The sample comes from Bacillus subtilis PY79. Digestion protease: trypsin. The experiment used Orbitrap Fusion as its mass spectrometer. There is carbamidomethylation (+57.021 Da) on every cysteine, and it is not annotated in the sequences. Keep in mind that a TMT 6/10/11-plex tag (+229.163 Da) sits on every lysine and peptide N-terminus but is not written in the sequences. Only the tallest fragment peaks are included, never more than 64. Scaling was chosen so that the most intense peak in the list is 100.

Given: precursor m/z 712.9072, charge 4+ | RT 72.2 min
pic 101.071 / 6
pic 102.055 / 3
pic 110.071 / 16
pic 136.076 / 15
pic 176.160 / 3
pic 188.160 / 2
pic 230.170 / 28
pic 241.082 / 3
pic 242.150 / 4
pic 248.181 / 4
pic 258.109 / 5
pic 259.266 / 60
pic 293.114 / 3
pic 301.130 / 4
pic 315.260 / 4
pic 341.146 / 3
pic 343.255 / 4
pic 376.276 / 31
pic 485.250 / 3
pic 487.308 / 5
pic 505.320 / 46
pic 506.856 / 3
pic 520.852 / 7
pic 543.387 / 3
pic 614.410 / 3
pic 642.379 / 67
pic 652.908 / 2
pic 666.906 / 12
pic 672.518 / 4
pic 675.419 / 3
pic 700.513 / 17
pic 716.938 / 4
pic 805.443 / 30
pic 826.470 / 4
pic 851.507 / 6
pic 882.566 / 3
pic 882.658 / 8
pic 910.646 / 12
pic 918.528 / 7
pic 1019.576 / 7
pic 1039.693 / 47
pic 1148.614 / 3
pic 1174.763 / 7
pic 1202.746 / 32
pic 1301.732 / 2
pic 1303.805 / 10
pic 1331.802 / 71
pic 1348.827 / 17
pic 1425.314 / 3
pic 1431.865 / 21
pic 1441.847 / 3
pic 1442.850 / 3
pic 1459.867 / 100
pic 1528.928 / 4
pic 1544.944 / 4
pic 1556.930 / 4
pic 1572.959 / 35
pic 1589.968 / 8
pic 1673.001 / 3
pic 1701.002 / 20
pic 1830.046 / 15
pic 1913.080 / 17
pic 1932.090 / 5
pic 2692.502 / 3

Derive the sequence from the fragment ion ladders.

Neutral mass 2847.600 Da (precursor m/z 712.9072, 4+).

y series, read from the C-terminus, beginning at water plus a proton (19.018):
y1 376.276: +357.258 = K(+229.16)
y2 505.320: +129.044 = E
y3 642.379: +137.059 = H
y4 805.443: +163.064 = Y
y5 918.528: +113.085 = L/I
y6 1019.576: +101.048 = T
y7 1148.614: +129.038 = E
The last y ion falls 1699.99 short of MH+, which corresponds to a stretch that the mass alone does not identify

b ladder (N-terminus first), start = proton (1.007):
b1 343.255: +342.248 = L/I with the terminal +229.16
b2 700.513: +357.258 = K(+229.16)
b4 910.646: +210.133 = perhaps L/I + P (order unknown)
b5 1039.693: +129.047 = E
b7 1331.802: +292.109 = perhaps E + Y (order unknown)
b8 1459.867: +128.065 = Q
b10 1701.002: +241.135 = perhaps L/I + Q (order unknown)
b11 1830.046: +129.044 = E

Together the steps give LK<210.133>E<292.109>Q<241.135>ETLYHEK, with each open stretch written as its mass. Mass does not tell L from I, so L stands for either.

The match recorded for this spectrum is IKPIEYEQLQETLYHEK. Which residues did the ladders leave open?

PI weighs 210.137, for the gap of 210.133.
YE weighs 292.106, for the gap of 292.109.
LQ weighs 241.143, for the gap of 241.135.
The whole peptide comes to 2847.599 Da, against 2847.600 measured.

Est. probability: 0.99
Peak labels: b8 1459.867, b7 1331.802, y3 642.379, b5 1039.693, y2 505.320, y1 376.276, y4 805.443, cleaved tag 230.170, a8 1431.865, b10 1701.002, b2 700.513, b12-H2O 1913.080, immonium H 110.071, immonium Y 136.076, b11 1830.046, b4 910.646, a7 1303.805, a4 882.658, y6 1019.576, y5 918.528, immonium Q 101.071, int. EQ 258.109, y2-H2O 487.308, a1 315.260, int. YH 301.130, a2 672.518, int. QL 242.150, b1 343.255, y7 1148.614, b8-H2O 13C 1442.850, immonium E 102.055, a10 1673.001, int. EY 293.114, b8-H2O 1441.847